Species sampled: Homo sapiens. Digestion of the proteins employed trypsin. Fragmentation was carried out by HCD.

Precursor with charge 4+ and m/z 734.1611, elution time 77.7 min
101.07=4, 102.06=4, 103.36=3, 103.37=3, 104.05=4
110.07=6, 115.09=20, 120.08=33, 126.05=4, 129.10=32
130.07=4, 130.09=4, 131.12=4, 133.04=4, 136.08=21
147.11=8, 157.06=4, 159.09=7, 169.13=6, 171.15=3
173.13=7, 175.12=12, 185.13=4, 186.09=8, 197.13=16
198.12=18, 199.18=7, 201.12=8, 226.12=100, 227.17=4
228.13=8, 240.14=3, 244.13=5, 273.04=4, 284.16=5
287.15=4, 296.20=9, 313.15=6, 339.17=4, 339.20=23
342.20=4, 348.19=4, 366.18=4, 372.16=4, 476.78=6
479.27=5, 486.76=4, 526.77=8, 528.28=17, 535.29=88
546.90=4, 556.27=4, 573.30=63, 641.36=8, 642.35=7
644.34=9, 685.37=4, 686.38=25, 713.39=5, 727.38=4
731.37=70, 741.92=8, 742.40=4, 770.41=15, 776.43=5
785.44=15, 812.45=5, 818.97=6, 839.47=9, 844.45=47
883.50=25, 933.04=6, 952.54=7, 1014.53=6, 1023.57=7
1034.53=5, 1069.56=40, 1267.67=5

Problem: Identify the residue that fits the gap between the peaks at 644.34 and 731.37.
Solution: Spacing 87.03 -> serine (S), residue mass 87.03.

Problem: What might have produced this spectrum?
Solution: NADKVLELMNKLLSPVVPQISAPQSNK, 0.99

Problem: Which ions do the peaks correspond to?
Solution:
147.11	y1
348.19	y3
573.30	y5
287.15	y5++
644.34	y6
731.37	y7
844.45	y8
486.76	y9++
1069.56	y10
535.29	y10++
839.47	y16++
186.09	b2
528.28	b5
641.36	b6
770.41	b7
883.50	b8
1014.53	b9
685.37	b12++
741.92	b13++
785.44	b14++
933.04	b17++
129.10	y1-H2O
130.09	y1-NH3
244.13	y2-NH3
556.27	y5-NH3
526.77	y10-NH3++
776.43	b14-H2O++
742.40	a7
169.13	PV-CO internal
173.13	LS-CO internal
197.13	PV internal
198.12	PQ-CO internal
199.18	LL-CO internal
201.12	LS internal
226.12	PQ internal
227.17	LL internal
284.16	SPV internal
296.20	PVV internal
313.15	PQS internal
339.20	PQI internal
342.20	VLE internal
101.07	imm(Q)
102.06	imm(E)
104.05	imm(M)

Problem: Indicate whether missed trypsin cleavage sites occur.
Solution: 2 (after K4 and K11).

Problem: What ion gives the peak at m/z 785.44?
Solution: m/z: 785.44 | Ion: b14++ | Description: the first 14 residues (NADKVLELMNKLLS), charge 2+

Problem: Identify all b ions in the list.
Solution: b2, b5, b6, b7, b8, b9, b12, b13, b14 and b17.